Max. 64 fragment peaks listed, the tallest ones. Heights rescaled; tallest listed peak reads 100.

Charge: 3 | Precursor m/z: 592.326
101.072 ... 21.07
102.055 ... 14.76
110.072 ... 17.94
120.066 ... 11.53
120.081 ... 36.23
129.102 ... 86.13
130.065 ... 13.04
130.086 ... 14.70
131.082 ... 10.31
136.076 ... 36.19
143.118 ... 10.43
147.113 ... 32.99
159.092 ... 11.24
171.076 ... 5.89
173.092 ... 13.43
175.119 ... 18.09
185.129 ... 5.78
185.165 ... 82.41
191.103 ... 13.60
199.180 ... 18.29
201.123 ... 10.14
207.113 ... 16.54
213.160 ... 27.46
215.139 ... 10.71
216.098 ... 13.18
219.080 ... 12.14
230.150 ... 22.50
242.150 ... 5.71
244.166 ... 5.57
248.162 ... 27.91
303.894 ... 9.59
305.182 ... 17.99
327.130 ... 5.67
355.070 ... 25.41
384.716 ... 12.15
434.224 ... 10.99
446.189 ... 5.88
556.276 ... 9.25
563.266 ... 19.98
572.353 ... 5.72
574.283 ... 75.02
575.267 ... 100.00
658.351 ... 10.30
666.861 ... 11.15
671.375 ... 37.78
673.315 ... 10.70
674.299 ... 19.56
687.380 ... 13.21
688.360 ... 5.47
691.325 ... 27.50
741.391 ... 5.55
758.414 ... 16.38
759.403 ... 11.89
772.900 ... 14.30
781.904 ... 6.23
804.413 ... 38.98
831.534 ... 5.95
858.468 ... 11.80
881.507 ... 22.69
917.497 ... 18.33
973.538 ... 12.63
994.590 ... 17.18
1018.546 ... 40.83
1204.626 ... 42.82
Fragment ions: y1-H2O+ 129.10, a2+ 185.17, y10+ 1204.63, y9+ 1018.55, y7+ 804.41, b11++ 671.38, y1+ 147.11, y2+ 248.16, y6+ 691.33, b2+ 213.16, y2-H2O+ 230.15, immonium Q 101.07, y5+ 563.27, y6-NH3+ 674.30, y8+ 917.50, y3+ 305.18, immonium E 102.06, y1-NH3+ 130.09, y13-H2O++ 772.90, b7+ 858.47, immonium W 159.09, y11++ 666.86, y4+ 434.22, internal TL 215.14, y6-H2O+ 673.32, y11-NH3++ 658.35, y13++ 781.90, internal LQ 242.15
Leading candidate: VLETKWTLLQEQ[+0.9840]GTK
Chance of being right: 99%
PTMs: deamidation on Q12
Chemical formula: C80H131N19O26
Monoisotopic mass: 1773.9513 Da
Protein match: Keratin, type II cytoskeletal 6A (KRT6A, P02538)
Taxon: Homo sapiens
Order taken from the database: V1-L2, E3-T4

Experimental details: The analysed material came from Homo sapiens. Recorded for this sample: material: stimulated saliva; extract: LysC and trypsin digest; method: nano-LC C18 reversed phase, Q Exactive HF, top12 DDA HCD. Protein digestion was performed with trypsin. These are HCD spectra.